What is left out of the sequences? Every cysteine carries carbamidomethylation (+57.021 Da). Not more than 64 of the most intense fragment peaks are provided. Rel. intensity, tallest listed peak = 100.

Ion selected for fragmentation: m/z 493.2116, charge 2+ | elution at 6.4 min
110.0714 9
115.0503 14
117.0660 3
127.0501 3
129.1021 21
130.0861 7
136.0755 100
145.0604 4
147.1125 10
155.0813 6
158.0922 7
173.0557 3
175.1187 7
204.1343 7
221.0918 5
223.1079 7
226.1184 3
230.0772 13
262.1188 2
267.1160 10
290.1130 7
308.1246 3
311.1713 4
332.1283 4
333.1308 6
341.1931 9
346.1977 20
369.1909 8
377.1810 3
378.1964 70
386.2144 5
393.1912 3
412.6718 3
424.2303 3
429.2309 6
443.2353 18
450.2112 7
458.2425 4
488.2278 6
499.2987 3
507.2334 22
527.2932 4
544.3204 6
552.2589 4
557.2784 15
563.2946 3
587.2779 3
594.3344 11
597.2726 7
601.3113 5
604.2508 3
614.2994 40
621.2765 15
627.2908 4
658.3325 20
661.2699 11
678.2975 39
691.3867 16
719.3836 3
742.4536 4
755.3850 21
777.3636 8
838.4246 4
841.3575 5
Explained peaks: 175.1187 = y1+ +R; 393.1912 = y3+ +AM(+15.99); 450.2112 = y4+ +G; 507.2334 = y5+ +G; 621.2765 = y6+ +N; 678.2975 = y7+ +G; 841.3575 = y8+ +Y; 145.0604 = b2+ +GS; 308.1246 = b3+ +Y; 158.0922 = y1-NH3+; 386.2144 = y4-CH4SO+; 443.2353 = y5-CH4SO+; 557.2784 = y6-CH4SO+; 604.2508 = y6-NH3+; 614.2994 = y7-CH4SO+; 661.2699 = y7-NH3+; 777.3636 = y8-CH4SO+; 412.6718 = y8-NH3++; 127.0501 = b2-H2O+; 290.1130 = b3-H2O+; 117.0660 = a2+; 136.0755 = Y immonium
Peptide: GSYGNGGAM(+15.99)R
Chance of being right: 0.99
Modified residues: oxidation on M9; Monoisotopic mass: 984.4083 Da; Error: +0.3 ppm; Share of listed intensity explained: 46%; Species: Homo sapiens; Neutral mass: 984.409 Da; Residues the ladder does not order: G1-S2, A8-M9

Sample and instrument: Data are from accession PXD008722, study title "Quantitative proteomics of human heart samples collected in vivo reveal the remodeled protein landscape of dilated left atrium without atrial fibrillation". Source species: Homo sapiens. Experimental condition: material: right atrium biopsy; clinical group: mitral valve regurgitation; fraction: 1. Enzyme used for proteolysis: trypsin. Mass spectrometer Q Exactive, fragmentation HCD.